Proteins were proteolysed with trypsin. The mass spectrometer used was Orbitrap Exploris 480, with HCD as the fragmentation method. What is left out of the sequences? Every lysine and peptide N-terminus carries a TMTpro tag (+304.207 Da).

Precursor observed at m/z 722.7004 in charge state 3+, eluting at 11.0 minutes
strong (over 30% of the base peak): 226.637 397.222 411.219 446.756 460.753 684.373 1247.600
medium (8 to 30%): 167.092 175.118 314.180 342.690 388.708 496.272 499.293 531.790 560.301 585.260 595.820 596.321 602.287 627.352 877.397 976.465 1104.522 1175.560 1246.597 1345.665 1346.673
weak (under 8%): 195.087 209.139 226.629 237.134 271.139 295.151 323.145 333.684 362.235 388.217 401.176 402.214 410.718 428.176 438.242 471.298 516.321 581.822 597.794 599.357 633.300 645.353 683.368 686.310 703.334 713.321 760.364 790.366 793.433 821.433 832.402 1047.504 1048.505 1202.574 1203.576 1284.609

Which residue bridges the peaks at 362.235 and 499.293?
Observed 137.058, residue mass 137.059, matched to histidine (H).

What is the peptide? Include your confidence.
GHQGHVAAGAVSSTPSNER
Certainty: 0.99
Competing matches: none found

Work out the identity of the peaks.
167.09 int(GH-CO) | 175.12 y1 | 195.09 int(GH) | 209.14 int(HV-CO) | 237.13 int(HV) | 271.14 int(AAGA) | 314.18 b3 2+ | 323.15 int(HQG) | 333.68 b4-H2O 2+ | 342.69 b4 2+ | 362.24 b1 | 401.18 y3-NH3 | 402.21 b5-H2O 2+ | 411.22 b5 2+ | 428.18 int(PSNE) | 460.75 b6 2+ | 471.30 a2 | 496.27 b7 2+ | 499.29 b2 | 531.79 b8 2+ | 560.30 b9 2+ | 585.26 y5-NH3 | 595.82 b10 2+ | 596.32 b10 2+ M+1 | 599.36 a3 | 602.29 y5 | 627.35 b3 | 645.35 b11 2+ | 684.37 b4 | 686.31 y6-NH3 | 703.33 y6 | 790.37 y7 | 793.43 a5 | 821.43 b5 | 877.40 y8 | 976.47 y9 | 1047.50 y10 | 1048.51 y10 M+1 | 1104.52 y11 | 1175.56 y12 | 1246.60 y13 | 1247.60 y13 M+1 | 1345.67 y14 | 1346.67 y14 M+1

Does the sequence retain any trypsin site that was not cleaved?
It has none.

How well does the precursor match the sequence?
With a calculated m/z of 722.7039, the error comes to -4.8 ppm.